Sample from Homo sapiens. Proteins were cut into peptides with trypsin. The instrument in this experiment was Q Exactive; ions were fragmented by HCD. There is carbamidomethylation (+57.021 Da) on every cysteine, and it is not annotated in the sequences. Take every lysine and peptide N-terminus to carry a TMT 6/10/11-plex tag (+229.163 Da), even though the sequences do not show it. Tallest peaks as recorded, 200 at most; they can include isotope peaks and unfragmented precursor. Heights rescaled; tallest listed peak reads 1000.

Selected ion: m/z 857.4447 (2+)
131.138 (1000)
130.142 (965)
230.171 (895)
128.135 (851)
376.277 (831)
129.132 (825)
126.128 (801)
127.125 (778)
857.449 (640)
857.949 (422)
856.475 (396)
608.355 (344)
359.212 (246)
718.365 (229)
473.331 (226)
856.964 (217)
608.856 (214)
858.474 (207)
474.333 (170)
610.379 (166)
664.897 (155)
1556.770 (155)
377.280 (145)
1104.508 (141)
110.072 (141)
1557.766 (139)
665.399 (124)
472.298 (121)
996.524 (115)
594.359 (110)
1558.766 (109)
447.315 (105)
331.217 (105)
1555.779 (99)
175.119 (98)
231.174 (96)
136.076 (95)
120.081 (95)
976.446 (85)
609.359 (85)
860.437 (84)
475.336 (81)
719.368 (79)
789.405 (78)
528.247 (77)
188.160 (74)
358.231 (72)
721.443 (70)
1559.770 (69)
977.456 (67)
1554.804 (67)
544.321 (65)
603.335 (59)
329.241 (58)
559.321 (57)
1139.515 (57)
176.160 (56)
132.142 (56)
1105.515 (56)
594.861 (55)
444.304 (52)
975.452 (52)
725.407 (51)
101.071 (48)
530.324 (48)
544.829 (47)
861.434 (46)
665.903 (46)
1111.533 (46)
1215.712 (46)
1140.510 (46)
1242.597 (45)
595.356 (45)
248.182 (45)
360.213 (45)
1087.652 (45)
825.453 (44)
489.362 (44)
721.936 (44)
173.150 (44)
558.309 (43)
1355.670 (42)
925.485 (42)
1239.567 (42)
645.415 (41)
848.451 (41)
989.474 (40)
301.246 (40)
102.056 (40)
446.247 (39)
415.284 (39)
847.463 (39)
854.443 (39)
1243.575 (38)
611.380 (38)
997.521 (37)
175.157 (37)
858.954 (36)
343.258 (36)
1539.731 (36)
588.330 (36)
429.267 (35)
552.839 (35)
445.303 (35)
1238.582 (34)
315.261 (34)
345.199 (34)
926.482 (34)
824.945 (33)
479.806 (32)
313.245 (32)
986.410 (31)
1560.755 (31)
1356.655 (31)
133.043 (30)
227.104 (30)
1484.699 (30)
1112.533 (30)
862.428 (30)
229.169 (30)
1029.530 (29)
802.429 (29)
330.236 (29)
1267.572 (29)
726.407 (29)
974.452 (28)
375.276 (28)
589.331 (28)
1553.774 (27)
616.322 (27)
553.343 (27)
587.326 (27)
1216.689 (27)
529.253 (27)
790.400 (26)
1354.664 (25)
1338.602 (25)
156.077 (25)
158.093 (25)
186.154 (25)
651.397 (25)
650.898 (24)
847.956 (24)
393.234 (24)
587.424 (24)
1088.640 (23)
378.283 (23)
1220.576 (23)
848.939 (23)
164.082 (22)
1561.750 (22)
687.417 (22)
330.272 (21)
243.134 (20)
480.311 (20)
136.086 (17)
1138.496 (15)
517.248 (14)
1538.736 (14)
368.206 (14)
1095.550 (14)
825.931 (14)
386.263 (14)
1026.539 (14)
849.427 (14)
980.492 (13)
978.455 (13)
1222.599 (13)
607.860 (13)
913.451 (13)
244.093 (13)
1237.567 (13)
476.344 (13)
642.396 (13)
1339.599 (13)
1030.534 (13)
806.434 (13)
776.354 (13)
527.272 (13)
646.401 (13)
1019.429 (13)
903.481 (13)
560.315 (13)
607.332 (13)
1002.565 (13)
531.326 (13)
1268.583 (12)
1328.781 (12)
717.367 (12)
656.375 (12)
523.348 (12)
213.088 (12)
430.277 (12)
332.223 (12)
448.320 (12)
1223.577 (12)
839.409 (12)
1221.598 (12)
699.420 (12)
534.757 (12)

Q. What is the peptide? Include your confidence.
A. EIMDAAEDYAK, 0.99

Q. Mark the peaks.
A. 102.056 is Imm-E, 126.128 is tag reporter, 127.125 is tag reporter, 128.135 is tag reporter, 129.132 is tag reporter, 130.142 is tag reporter, 131.138 is tag reporter, 132.142 is tag reporter iso1, 136.076 is Imm-Y, 230.171 is intact tag, 231.174 is intact tag iso1, 331.217 is a1, 332.223 is a1 iso1, 359.212 is b1, 360.213 is b1 iso1, 376.277 is y1, 377.280 is y1 iso1, 378.283 is y1 iso2, 444.304 is a2, 447.315 is y2, 448.320 is y2 iso1, 472.298 is b2, 603.335 is b3, 610.379 is y3, 611.380 is y3 iso1, 718.365 is b4, 719.368 is b4 iso1, 725.407 is y4, 726.407 is y4 iso1, 789.405 is b5, 848.451 is prec-H2O++, 848.939 is prec-NH3++, 854.443 is y5, 857.449 is prec++, 857.949 is prec++ iso1, 860.437 is b6, 861.434 is b6 iso1, 925.485 is y6, 926.482 is y6 iso1, 989.474 is b7, 996.524 is y7, 997.521 is y7 iso1, 1104.508 is b8, 1105.515 is b8 iso1, 1111.533 is y8, 1112.533 is y8 iso1, 1242.597 is y9, 1267.572 is b9, 1268.583 is b9 iso1, 1338.602 is b10, 1339.599 is b10 iso1, 1355.670 is y10